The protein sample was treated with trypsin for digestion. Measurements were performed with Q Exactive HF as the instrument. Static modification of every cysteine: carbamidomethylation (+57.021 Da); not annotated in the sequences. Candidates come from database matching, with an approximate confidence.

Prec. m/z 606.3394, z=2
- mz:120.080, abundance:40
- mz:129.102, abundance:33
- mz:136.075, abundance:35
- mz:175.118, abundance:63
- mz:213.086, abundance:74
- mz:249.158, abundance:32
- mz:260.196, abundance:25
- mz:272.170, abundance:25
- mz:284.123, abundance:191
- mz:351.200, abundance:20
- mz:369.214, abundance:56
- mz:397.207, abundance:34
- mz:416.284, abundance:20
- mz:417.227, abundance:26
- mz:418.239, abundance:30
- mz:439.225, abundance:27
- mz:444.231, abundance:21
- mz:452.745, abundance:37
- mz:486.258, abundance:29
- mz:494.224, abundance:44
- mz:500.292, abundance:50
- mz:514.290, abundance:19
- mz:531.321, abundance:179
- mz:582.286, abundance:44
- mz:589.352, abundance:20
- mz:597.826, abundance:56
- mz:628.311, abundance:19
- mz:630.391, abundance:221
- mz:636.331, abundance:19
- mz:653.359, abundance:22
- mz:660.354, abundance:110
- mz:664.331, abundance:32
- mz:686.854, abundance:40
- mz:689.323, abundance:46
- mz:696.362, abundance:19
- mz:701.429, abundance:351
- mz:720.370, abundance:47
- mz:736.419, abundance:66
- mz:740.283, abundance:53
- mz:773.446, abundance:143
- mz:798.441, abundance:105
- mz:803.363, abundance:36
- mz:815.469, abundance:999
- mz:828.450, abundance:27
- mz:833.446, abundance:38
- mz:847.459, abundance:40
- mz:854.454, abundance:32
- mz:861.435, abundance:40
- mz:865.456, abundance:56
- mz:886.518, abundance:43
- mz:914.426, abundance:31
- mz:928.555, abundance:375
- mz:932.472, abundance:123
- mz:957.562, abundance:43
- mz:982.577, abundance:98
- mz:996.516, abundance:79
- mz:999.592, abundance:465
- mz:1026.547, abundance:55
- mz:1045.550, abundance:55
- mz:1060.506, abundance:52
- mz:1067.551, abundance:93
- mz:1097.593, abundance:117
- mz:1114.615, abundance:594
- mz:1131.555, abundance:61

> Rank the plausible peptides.
- PDALNAVLKDR - 99%

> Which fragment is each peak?
y1: 175.118
y3: 418.239
y4: 531.321
y5: 630.391
y6: 701.429
y7: 815.469
y8: 928.555
y9: 999.592
y10: 1114.615
b2: 213.086
b3: 284.123
b4: 397.207
b6: 582.286
y7-NH3: 798.441
y10-NH3: 1097.593
b5-NH3: 494.224
b7-NH3: 664.331
a4: 369.214
parent-NH3(2+): 597.826